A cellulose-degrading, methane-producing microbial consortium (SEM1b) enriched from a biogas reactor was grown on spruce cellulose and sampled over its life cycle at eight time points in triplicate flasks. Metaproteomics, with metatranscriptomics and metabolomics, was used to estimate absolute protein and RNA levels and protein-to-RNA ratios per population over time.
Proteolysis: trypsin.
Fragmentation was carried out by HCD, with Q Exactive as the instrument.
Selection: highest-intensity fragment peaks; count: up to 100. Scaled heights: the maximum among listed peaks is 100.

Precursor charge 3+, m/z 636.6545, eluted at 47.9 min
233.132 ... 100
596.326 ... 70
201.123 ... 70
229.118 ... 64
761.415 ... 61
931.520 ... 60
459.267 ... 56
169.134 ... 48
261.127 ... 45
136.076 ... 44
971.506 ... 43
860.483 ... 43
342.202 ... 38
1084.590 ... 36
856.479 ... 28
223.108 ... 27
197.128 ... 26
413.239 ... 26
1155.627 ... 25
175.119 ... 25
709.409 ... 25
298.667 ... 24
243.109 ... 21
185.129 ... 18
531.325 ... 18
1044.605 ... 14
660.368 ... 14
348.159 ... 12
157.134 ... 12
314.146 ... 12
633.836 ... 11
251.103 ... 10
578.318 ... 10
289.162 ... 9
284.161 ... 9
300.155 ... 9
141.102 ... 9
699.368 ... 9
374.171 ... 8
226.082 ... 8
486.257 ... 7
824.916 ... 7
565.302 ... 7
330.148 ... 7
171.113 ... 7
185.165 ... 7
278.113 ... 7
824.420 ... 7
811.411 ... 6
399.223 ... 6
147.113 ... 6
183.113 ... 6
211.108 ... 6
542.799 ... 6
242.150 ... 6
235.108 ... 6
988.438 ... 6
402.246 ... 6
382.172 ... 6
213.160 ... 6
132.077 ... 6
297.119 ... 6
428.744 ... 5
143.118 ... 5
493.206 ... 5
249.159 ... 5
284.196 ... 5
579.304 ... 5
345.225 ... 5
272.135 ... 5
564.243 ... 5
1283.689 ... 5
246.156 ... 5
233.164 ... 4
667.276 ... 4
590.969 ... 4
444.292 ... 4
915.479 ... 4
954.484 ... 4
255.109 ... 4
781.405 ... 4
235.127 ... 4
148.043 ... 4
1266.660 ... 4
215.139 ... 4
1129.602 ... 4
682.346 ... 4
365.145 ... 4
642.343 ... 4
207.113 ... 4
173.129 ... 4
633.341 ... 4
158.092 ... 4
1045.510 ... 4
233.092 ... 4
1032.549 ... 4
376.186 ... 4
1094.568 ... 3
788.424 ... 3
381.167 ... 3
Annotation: 175.119: y(1), 289.162: y(2), 402.246: y(3), 459.267: y(4), 596.326: y(5), 298.667: y(5)++, 709.409: y(6), 856.479: y(7), 428.744: y(7)++, 971.506: y(8), 486.257: y(8)++, 1084.590: y(9), 542.799: y(9)++, 1155.627: y(10), 578.318: y(10)++, 1283.689: y(11), 642.343: y(11)++, 699.368: y(12)++, 824.420: y(14)++, 261.127: b(2), 348.159: b(3), 158.092: y(1)-NH3, 272.135: y(2)-NH3, 579.304: y(5)-NH3, 954.484: y(8)-NH3, 1266.660: y(11)-NH3, 633.341: y(11)-H2O++, 633.836: y(11)-NH3++, 197.128: b(2)-CH4SO, 284.161: b(3)-CH4SO, 330.148: b(3)-H2O, 233.132: a(2), 143.118: int(GL-CO), 157.134: int(AL-CO), 171.113: int(GL), 173.129: int(LS-CO), 183.113: int(LS-H2O), 185.129: int(AL), 201.123: int(LS), 223.108: int(SY-CO), 229.118: int(LD), 233.092: int(SY-H2O), 243.109: int(NQ), 251.103: int(SY), 278.113: int(YN), 300.155: int(ALD), 314.146: int(NQA), 365.145: int(SYN), 376.186: int(LDF), 493.206: int(SYNQ), 136.076: immonium Y, 824.916: y(14)++ isotope
Candidate: M(ox)LSYNQALDFIHGLNR
Estimated probability: 99%
Competing matches: none close
Mods: oxidation on M1
Elemental formula: C84H130N24O25S
Mass error: +3.0 ppm
Share of listed intensity explained: 65%
Bonds covered: 14 of 15
Order taken from the database: M1-L2